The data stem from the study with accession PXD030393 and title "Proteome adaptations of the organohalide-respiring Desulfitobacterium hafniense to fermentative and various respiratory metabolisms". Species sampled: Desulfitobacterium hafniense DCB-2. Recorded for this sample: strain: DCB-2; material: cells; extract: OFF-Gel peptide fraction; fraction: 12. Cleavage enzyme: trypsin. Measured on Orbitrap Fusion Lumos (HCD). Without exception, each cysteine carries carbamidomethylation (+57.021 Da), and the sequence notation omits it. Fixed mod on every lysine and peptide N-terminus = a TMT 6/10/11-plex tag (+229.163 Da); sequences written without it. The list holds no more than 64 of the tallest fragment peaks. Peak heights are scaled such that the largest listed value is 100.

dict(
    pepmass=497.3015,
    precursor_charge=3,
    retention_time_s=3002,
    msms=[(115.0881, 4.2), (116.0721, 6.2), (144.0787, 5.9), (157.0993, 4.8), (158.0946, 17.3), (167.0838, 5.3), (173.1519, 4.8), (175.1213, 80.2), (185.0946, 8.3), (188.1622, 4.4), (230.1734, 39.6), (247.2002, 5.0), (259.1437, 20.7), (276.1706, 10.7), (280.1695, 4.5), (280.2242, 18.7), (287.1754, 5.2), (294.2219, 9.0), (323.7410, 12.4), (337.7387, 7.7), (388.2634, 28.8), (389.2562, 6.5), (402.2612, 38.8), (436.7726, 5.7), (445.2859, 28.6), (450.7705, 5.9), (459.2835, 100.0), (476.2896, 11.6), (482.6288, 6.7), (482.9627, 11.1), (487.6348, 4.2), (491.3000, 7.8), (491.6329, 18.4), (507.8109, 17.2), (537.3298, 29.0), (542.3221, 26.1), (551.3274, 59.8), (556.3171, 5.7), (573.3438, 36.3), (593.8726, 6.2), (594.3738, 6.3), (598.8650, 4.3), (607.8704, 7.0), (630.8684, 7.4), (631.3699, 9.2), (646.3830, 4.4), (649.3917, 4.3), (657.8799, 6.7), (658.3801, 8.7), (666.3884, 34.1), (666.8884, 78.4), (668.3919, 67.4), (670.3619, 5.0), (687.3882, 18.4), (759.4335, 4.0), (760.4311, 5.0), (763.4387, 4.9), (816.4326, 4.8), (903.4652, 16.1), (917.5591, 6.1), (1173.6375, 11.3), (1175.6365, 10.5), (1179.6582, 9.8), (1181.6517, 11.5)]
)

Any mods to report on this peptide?
No, there is none to report.

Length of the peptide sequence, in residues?
It has 9 residues.

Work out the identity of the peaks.
- 175.1213: y1
- 276.1706: y2
- 389.2562: y3
- 476.2896: y4
- 573.3438: y5
- 287.1754: y5^2
- 687.3882: y6
- 816.4326: y7
- 903.4652: y8
- 294.2219: b1^2
- 337.7387: b2^2
- 402.2612: b3^2
- 917.5591: b4
- 459.2835: b4^2
- 507.8109: b5^2
- 551.3274: b6^2
- 607.8704: b7^2
- 158.0946: y1-17
- 259.1437: y2-17
- 556.3171: y5-17
- 670.3619: y6-17
- 450.7705: b4-17^2
- 542.3221: b6-18^2
- 598.8650: b7-18^2
- 649.3917: b8-18^2
- 491.3000: p-18^3
- 491.6329: p-17^3
- 157.0993: int. PS-28
- 167.0838: int. PS-18
- 185.0946: int. PS
- 230.1734: whole tag

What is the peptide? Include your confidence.
KSENPSITR - 99%

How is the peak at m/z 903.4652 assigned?
The ion observed at m/z 903.4652 is y8. It represents the last 8 residues (SENPSITR), charge 1+.

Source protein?
ATP-dependent Clp protease ATP-binding subunit ClpX (clpX, B8FVI0), residues 189 to 197.